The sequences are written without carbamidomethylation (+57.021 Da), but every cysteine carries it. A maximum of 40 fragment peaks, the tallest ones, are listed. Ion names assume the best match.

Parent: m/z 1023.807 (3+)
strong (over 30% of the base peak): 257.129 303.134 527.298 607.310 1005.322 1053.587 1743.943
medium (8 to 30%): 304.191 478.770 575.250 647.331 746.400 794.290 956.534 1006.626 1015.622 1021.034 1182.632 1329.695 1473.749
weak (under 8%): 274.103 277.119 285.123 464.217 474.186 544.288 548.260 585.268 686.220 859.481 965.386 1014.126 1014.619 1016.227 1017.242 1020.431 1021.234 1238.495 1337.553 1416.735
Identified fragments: 548.260: y4, 647.331: y5, 746.400: y6, 859.481: y7, 956.534: y8, 478.770: y8 2+, 1053.587: y9, 527.298: y9 2+, 1182.632: y10, 1329.695: y11, 1416.735: y12, 1473.749: y13, 274.103: b3, 474.186: b5, 965.386: b10, 1238.495: b12, 1337.553: b13
First choice: SGEEAN[Deamidated]GFTASWVMQGSFEPPLVVNCVR [fairly high, 90%]
Modifications: deamidation on N6 | Chemical formula: C134H201N35O44S2 | Bond coverage: 15 of 27 | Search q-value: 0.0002 | Taxon: Synechocystis sp. | Stretches of unproven order: S1-E3, E4-A5, N6-A10, S11-W12, M14-Q15, N25-R28

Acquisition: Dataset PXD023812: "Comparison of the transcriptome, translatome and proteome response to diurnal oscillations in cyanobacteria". The sample under study is from Synechocystis sp. PCC 6803 substr. GT-I. Sample details: strain: PCC 6803 substrain GT-I; material: cells; medium: BG-11; setting: turbidostat photobioreactor, artificial day-night light regime, 7% CO2. The peptides result from digestion with trypsin. Run on Q Exactive HF, fragmented with HCD.